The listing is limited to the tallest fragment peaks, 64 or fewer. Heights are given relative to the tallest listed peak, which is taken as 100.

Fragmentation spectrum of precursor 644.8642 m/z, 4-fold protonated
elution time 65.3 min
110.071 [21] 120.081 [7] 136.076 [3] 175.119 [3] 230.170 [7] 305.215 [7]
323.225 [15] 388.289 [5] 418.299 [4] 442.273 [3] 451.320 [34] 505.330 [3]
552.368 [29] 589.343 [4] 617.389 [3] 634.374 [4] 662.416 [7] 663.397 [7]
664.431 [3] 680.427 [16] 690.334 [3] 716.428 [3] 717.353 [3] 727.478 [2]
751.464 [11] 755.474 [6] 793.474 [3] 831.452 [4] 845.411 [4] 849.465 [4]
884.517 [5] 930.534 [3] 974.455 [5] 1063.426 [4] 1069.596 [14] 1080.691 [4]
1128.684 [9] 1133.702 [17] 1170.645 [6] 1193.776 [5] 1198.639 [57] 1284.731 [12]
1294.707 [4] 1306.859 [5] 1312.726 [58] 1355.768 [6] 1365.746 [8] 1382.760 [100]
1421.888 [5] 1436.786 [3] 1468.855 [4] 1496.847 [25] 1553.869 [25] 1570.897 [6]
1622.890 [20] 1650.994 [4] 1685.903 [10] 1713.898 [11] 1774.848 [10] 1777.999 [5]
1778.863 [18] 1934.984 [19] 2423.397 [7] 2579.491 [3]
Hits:
#1 [TMTpro]-LTVHEGQELALGC[Carbamidomethyl]LAQTK[TMTpro], 0.99
Mods: a TMTpro tag on the N-terminus, carbamidomethylation on C13 and a TMTpro tag on K18 | Formula: C100[13C]14H192N26[15N]4O34S | Calculated monoisotopic mass: 2575.4289 Da | Intensity explained: 47% | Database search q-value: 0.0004 | Taxon: Rattus norvegicus | Neutral mass: 2575.428 Da
Ion assignments:
451.320	y1
552.368	y2
680.427	y3
751.464	y4
418.299	b1
755.474	b4
884.517	b5
1069.596	b7
1198.639	b8
1382.760	b10
662.416	y3-H2O
663.397	y3-NH3
1294.707	b9-NH3
1365.746	b10-NH3
727.478	a4
1170.645	a8
110.071	Imm-H
305.215	intact tag

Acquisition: Species sampled: Rattus norvegicus. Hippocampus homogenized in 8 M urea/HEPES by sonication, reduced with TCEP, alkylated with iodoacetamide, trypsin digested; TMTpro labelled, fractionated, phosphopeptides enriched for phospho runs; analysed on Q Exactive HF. Recorded for this sample: material: hippocampus; time: young adult (8 weeks old at start); tmt mix: ethanol gavage and water gavage rats; fraction: 7. The digest was prepared with trypsin. The experiment used Q Exactive HF as its mass spectrometer.